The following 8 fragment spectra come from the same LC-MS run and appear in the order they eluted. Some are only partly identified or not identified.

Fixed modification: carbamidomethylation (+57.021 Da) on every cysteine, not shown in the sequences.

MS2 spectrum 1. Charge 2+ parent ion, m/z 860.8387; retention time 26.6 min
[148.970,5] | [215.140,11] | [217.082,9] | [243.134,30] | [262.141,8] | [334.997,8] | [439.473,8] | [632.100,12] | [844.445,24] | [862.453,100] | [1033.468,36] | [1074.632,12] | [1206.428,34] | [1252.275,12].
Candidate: LEANSPEDDEDDEDK [about even, 60%]
Fragment matches:
[148.970,5] <unassigned> | [215.140,11] <a(2)> | [217.082,9] <unassigned> | [243.134,30] <b(2)> | [262.141,8] <y(2)> | [334.997,8] <unassigned> | [439.473,8] <unassigned> | [632.100,12] <unassigned> | [844.445,24] <unassigned> | [862.453,100] <unassigned> | [1033.468,36] <unassigned> | [1074.632,12] <unassigned> | [1206.428,34] <y(10)> | [1252.275,12] <unassigned>.

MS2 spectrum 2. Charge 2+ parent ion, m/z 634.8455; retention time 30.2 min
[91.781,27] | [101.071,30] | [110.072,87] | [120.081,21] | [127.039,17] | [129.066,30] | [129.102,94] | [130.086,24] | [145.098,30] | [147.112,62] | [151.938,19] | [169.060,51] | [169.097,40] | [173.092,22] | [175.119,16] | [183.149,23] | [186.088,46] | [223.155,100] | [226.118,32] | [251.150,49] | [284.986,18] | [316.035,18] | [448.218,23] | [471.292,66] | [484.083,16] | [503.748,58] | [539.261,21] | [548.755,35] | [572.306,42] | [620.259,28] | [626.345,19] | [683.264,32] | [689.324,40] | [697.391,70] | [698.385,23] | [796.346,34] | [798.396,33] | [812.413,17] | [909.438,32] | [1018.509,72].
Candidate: KGSALDPEPQVK [highly likely, 90%]
Elemental formula: C55H93N15O19
Fragment matches:
[91.781,27] <unassigned> | [101.071,30] <Q immonium> | [110.072,87] <unassigned> | [120.081,21] <unassigned> | [127.039,17] <unassigned> | [129.066,30] <unassigned> | [129.102,94] <y(1)-H2O> | [130.086,24] <y(1)-NH3> | [145.098,30] <unassigned> | [147.112,62] <y(1)> | [151.938,19] <unassigned> | [169.060,51] <unassigned> | [169.097,40] <b(2)-NH3> | [173.092,22] <unassigned> | [175.119,16] <unassigned> | [183.149,23] <unassigned> | [186.088,46] <unassigned> | [223.155,100] <unassigned> | [226.118,32] <unassigned> | [251.150,49] <unassigned> | [284.986,18] <unassigned> | [316.035,18] <unassigned> | [448.218,23] <unassigned> | [471.292,66] <y(4)> | [484.083,16] <unassigned> | [503.748,58] <b(10)-NH3(2+)> | [539.261,21] <unassigned> | [548.755,35] <unassigned> | [572.306,42] <b(6)> | [620.259,28] <unassigned> | [626.345,19] <unassigned> | [683.264,32] <unassigned> | [689.324,40] <unassigned> | [697.391,70] <y(6)> | [698.385,23] <unassigned> | [796.346,34] <unassigned> | [798.396,33] <b(8)> | [812.413,17] <y(7)> | [909.438,32] <unassigned> | [1018.509,72] <unassigned>.

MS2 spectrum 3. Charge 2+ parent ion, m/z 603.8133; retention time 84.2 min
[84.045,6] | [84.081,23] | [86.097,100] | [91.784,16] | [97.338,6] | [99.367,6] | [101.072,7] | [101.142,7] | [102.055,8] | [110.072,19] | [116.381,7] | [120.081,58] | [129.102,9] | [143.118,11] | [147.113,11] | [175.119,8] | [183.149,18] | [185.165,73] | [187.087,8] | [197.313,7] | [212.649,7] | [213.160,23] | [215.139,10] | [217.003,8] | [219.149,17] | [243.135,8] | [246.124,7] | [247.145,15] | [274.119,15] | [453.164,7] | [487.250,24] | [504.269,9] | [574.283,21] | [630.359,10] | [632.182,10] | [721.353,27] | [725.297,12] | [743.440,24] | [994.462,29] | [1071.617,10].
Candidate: LVSWFSPNEK [almost certain, 99%]
Elemental formula: C57H83N13O16
Fragment matches:
[84.045,6] <E-H2O immonium> | [84.081,23] <K-NH3 immonium> | [86.097,100] <L/I immonium> | [91.784,16] <unassigned> | [97.338,6] <unassigned> | [99.367,6] <unassigned> | [101.072,7] <unassigned> | [101.142,7] <unassigned> | [102.055,8] <E immonium> | [110.072,19] <unassigned> | [116.381,7] <unassigned> | [120.081,58] <F immonium> | [129.102,9] <y(1)-H2O> | [143.118,11] <unassigned> | [147.113,11] <y(1)> | [175.119,8] <unassigned> | [183.149,18] <unassigned> | [185.165,73] <a(2)> | [187.087,8] <unassigned> | [197.313,7] <unassigned> | [212.649,7] <unassigned> | [213.160,23] <b(2)> | [215.139,10] <unassigned> | [217.003,8] <unassigned> | [219.149,17] <unassigned> | [243.135,8] <unassigned> | [246.124,7] <int. SW-CO> | [247.145,15] <unassigned> | [274.119,15] <int. SW> | [453.164,7] <unassigned> | [487.250,24] <y(4)> | [504.269,9] <unassigned> | [574.283,21] <y(5)> | [630.359,10] <unassigned> | [632.182,10] <unassigned> | [721.353,27] <y(6)> | [725.297,12] <unassigned> | [743.440,24] <unassigned> | [994.462,29] <y(8)> | [1071.617,10] <unassigned>.

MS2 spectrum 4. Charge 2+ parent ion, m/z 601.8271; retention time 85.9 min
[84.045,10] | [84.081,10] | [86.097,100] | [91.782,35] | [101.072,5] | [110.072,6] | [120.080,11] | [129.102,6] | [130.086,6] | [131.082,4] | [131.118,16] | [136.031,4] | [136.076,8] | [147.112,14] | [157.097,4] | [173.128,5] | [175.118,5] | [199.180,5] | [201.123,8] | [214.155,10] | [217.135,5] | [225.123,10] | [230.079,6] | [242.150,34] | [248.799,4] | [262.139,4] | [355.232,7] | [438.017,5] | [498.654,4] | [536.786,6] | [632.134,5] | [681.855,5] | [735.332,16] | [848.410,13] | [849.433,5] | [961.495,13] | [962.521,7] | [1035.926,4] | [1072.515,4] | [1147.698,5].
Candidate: LQLIEELCGK [highly likely, 90%]
Elemental formula: C52H91N13O17S
Fragment matches:
[84.045,10] <E-H2O immonium> | [84.081,10] <K-NH3 immonium> | [86.097,100] <L/I immonium> | [91.782,35] <unassigned> | [101.072,5] <Q immonium> | [110.072,6] <unassigned> | [120.080,11] <unassigned> | [129.102,6] <y(1)-H2O> | [130.086,6] <y(1)-NH3> | [131.082,4] <unassigned> | [131.118,16] <unassigned> | [136.031,4] <unassigned> | [136.076,8] <unassigned> | [147.112,14] <y(1)> | [157.097,4] <unassigned> | [173.128,5] <unassigned> | [175.118,5] <unassigned> | [199.180,5] <unassigned> | [201.123,8] <unassigned> | [214.155,10] <a(2)> | [217.135,5] <unassigned> | [225.123,10] <b(2)-NH3> | [230.079,6] <unassigned> | [242.150,34] <b(2)> | [248.799,4] <unassigned> | [262.139,4] <unassigned> | [355.232,7] <b(3)> | [438.017,5] <unassigned> | [498.654,4] <unassigned> | [536.786,6] <unassigned> | [632.134,5] <unassigned> | [681.855,5] <unassigned> | [735.332,16] <y(6)> | [848.410,13] <y(7)> | [849.433,5] <unassigned> | [961.495,13] <y(8)> | [962.521,7] <unassigned> | [1035.926,4] <unassigned> | [1072.515,4] <y(9)-NH3> | [1147.698,5] <unassigned>.

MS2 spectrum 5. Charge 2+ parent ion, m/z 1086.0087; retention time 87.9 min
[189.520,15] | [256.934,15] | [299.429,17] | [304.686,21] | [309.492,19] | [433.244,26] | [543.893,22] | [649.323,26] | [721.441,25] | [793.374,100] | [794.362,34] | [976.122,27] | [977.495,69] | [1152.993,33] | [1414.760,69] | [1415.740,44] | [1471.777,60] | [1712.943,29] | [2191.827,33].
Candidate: SFCSM[+15.9949]AGPNLIAIGSSESAQK [highly likely, 90%]
Elemental formula: C90H147N25O33S2
Fragment matches:
[189.520,15] <unassigned> | [256.934,15] <unassigned> | [299.429,17] <unassigned> | [304.686,21] <unassigned> | [309.492,19] <unassigned> | [433.244,26] <y(4)> | [543.893,22] <unassigned> | [649.323,26] <y(6)> | [721.441,25] <unassigned> | [793.374,100] <y(8)> | [794.362,34] <unassigned> | [976.122,27] <unassigned> | [977.495,69] <y(10)> | [1152.993,33] <unassigned> | [1414.760,69] <y(14)> | [1415.740,44] <unassigned> | [1471.777,60] <y(15)> | [1712.943,29] <unassigned> | [2191.827,33] <unassigned>.

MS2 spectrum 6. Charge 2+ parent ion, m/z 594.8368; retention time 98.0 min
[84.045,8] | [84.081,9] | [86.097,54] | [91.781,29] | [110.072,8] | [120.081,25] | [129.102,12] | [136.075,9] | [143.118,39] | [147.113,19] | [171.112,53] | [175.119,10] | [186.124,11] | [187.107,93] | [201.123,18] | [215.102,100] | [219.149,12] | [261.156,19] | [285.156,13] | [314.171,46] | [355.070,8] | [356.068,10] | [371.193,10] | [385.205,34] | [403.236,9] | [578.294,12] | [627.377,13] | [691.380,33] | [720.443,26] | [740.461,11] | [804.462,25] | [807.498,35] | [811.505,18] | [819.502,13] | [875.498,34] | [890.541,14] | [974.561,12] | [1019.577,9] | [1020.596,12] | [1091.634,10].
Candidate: DVVAIIM[+15.9949]AVNK [almost certain, 99%]
Elemental formula: C52H93N13O16S
Fragment matches:
[84.045,8] <unassigned> | [84.081,9] <K-NH3 immonium> | [86.097,54] <L/I immonium> | [91.781,29] <unassigned> | [110.072,8] <unassigned> | [120.081,25] <unassigned> | [129.102,12] <y(1)-H2O> | [136.075,9] <unassigned> | [143.118,39] <unassigned> | [147.113,19] <y(1)> | [171.112,53] <unassigned> | [175.119,10] <unassigned> | [186.124,11] <unassigned> | [187.107,93] <a(2)> | [201.123,18] <unassigned> | [215.102,100] <b(2)> | [219.149,12] <unassigned> | [261.156,19] <y(2)> | [285.156,13] <int. AVN> | [314.171,46] <b(3)> | [355.070,8] <unassigned> | [356.068,10] <unassigned> | [371.193,10] <unassigned> | [385.205,34] <b(4)> | [403.236,9] <unassigned> | [578.294,12] <y(5)> | [627.377,13] <y(6)-CH4SO> | [691.380,33] <y(6)> | [720.443,26] <unassigned> | [740.461,11] <y(7)-CH4SO> | [804.462,25] <y(7)> | [807.498,35] <unassigned> | [811.505,18] <y(8)-CH4SO> | [819.502,13] <unassigned> | [875.498,34] <y(8)> | [890.541,14] <unassigned> | [974.561,12] <y(9)> | [1019.577,9] <unassigned> | [1020.596,12] <unassigned> | [1091.634,10] <unassigned>.
Further peaks fit a co-eluting peptide: VAEAVATFLIR (2+), giving b(2) 171.112, y(1) 175.119, b(4) 371.193, y(6) 720.443, y(7) 819.502, y(8) 890.541

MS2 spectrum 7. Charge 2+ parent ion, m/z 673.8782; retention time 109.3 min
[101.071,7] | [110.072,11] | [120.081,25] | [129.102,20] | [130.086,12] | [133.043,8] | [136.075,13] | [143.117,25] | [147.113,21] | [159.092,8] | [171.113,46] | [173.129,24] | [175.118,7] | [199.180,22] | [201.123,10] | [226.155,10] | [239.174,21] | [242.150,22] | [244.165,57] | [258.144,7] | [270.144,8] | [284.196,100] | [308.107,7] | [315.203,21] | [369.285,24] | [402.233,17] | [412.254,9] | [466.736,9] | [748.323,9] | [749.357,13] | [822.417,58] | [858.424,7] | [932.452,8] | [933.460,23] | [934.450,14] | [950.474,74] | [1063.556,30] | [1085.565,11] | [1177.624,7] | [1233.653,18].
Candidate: IGLIQFCLSAPK [almost certain, 99%]
Elemental formula: C62H103N15O16S
Fragment matches:
[101.071,7] <Q immonium> | [110.072,11] <unassigned> | [120.081,25] <F immonium> | [129.102,20] <y(1)-H2O> | [130.086,12] <y(1)-NH3> | [133.043,8] <C(cam) immonium> | [136.075,13] <unassigned> | [143.117,25] <a(2)> | [147.113,21] <y(1)> | [159.092,8] <unassigned> | [171.113,46] <b(2)> | [173.129,24] <int. LS-CO> | [175.118,7] <unassigned> | [199.180,22] <unassigned> | [201.123,10] <int. LS> | [226.155,10] <y(2)-H2O> | [239.174,21] <unassigned> | [242.150,22] <int. IQ> | [244.165,57] <y(2)> | [258.144,7] <unassigned> | [270.144,8] <unassigned> | [284.196,100] <b(3)> | [308.107,7] <int. FC> | [315.203,21] <y(3)> | [369.285,24] <unassigned> | [402.233,17] <y(4)> | [412.254,9] <int. GLIQ> | [466.736,9] <y(8)-H2O(2+)> | [748.323,9] <unassigned> | [749.357,13] <unassigned> | [822.417,58] <y(7)> | [858.424,7] <unassigned> | [932.452,8] <unassigned> | [933.460,23] <unassigned> | [934.450,14] <unassigned> | [950.474,74] <y(8)> | [1063.556,30] <y(9)> | [1085.565,11] <unassigned> | [1177.624,7] <unassigned> | [1233.653,18] <y(11)>.

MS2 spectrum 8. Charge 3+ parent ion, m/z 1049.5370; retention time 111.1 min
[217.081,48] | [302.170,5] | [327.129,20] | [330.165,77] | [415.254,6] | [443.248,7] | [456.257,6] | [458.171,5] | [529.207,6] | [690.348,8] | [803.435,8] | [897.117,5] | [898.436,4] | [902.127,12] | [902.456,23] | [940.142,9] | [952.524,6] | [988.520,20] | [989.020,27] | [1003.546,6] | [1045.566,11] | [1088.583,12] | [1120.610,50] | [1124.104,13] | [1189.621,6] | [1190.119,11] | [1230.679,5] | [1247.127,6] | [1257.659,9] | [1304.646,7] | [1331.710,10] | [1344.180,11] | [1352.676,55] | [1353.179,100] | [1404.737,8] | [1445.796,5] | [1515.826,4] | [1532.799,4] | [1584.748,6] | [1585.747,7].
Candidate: SELLPNDMASLGTTALQFHPAGPLQTPSPR [highly likely, 90%]
Elemental formula: C138H220N38O44S
Fragment matches:
[217.081,48] <b(2)> | [302.170,5] <a(3)> | [327.129,20] <int. PND> | [330.165,77] <b(3)> | [415.254,6] <a(4)> | [443.248,7] <b(4)> | [456.257,6] <y(4)> | [458.171,5] <int. PNDM> | [529.207,6] <int. PNDMA> | [690.348,8] <unassigned> | [803.435,8] <unassigned> | [897.117,5] <unassigned> | [898.436,4] <unassigned> | [902.127,12] <unassigned> | [902.456,23] <unassigned> | [940.142,9] <unassigned> | [952.524,6] <y(9)> | [988.520,20] <y(19)(2+)> | [989.020,27] <y(19)(2+) isotope> | [1003.546,6] <unassigned> | [1045.566,11] <unassigned> | [1088.583,12] <y(21)(2+)> | [1120.610,50] <y(11)> | [1124.104,13] <y(22)(2+)> | [1189.621,6] <y(23)(2+)> | [1190.119,11] <y(23)(2+) isotope> | [1230.679,5] <unassigned> | [1247.127,6] <y(24)(2+)> | [1257.659,9] <y(12)> | [1304.646,7] <unassigned> | [1331.710,10] <unassigned> | [1344.180,11] <y(26)-NH3(2+)> | [1352.676,55] <y(26)(2+)> | [1353.179,100] <y(26)(2+) isotope> | [1404.737,8] <y(13)> | [1445.796,5] <unassigned> | [1515.826,4] <unassigned> | [1532.799,4] <y(14)> | [1584.748,6] <unassigned> | [1585.747,7] <unassigned>.

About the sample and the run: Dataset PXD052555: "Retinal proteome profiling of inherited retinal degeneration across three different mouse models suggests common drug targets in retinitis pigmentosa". The sample was prepared from Mus musculus. Retinal proteomes of inherited retinal degeneration mouse models were compared with age- and sex-matched wild-type mice to find shared disease pathways and possible drug targets in retinitis pigmentosa. This set holds the rd10 cohort reared in darkness to postnatal day 28, then moved to cyclic light and sampled at postnatal day 38, with 6 rd10 and 6 wild-type retinas analysed by data-dependent acquisition. Recorded for this sample: material: retina; genotype: wild type; health: healthy; time: postnatal day 38; setting: dark rearing to postnatal day 28, then cyclic light rearing for 9 days; sex: male. Cleaved with trypsin. For these measurements the instrument was Q Exactive and fragmentation was done by HCD.